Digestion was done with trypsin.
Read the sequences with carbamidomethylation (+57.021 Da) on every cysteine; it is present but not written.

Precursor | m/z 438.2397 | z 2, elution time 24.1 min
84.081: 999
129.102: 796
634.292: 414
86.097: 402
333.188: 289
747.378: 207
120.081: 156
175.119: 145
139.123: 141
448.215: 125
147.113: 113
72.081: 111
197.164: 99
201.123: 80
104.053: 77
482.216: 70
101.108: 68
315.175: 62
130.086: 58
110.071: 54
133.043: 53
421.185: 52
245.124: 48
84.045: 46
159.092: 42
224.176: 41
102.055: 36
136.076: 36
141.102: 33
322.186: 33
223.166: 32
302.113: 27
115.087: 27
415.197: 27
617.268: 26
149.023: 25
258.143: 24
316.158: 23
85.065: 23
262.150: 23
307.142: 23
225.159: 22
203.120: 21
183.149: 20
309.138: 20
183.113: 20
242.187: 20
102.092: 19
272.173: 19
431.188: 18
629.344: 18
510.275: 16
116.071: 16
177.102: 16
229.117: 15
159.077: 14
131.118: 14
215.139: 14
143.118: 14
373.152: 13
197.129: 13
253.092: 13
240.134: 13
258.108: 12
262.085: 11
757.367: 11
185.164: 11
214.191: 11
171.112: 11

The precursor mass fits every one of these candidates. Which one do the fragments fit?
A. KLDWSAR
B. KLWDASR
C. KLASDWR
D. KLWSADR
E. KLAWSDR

KLWDASR, choice B. Count the b and y ions that match: 5 for A, 7 for B, 5 for C, 5 for D and 4 for E.

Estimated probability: 0.99
Interpreted peaks: Imm-K-NH3 = 84.08 | Imm-L/I = 86.10 | a1 = 101.11 | Imm-W = 159.09 | y1 = 175.12 | a2 = 214.19 | b2-H2O = 224.18 | b2-NH3 = 225.16 | b2 = 242.19 | y2-NH3 = 245.12 | y2 = 262.15 | y5-NH3^2 = 309.14 | y3-H2O = 315.18 | y3-NH3 = 316.16 | y3 = 333.19 | int(WDA) = 373.15 | int(LWD) = 415.20 | y4-NH3 = 431.19 | y4 = 448.22 | y5-NH3 = 617.27 | y5 = 634.29 | y6 = 747.38